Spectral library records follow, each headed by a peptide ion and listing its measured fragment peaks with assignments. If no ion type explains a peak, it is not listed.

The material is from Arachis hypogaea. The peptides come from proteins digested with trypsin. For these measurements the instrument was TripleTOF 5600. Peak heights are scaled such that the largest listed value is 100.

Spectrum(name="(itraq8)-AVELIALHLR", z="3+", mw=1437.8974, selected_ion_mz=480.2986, mzs=[102.054, 110.072, 158.092, 175.117, 288.206, 348.250, 376.243, 408.237, 425.252, 447.324, 475.327, 538.342, 576.360, 592.356, 604.350, 609.375, 717.432, 722.461, 835.558], intensities=[14, 47, 16, 37, 17, 13, 100, 17, 22, 16, 20, 24, 12, 12, 75, 51, 20, 18, 18], assignment=["imm(E)", "imm(H)", "y1-NH3", "y1", "y2", "a1", "b1", "y3-NH3", "y3", "a2", "b2", "y4", "b8++", "y5-NH3", "b3", "y5", "b4", "y6", "y7"])
Probability: 99%

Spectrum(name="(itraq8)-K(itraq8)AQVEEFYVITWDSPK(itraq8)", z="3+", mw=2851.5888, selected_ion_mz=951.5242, mzs=[136.077, 159.092, 468.812, 548.369, 720.914, 1035.672, 1037.552, 1293.763, 1603.864, 1702.948], intensities=[33, 53, 29, 83, 72, 38, 49, 100, 83, 36], assignment=["imm(Y)", "imm(W)", "b3++", "y2", "b7++", "b4", "y6", "b6", "b8", "b9"])
Probability: 99%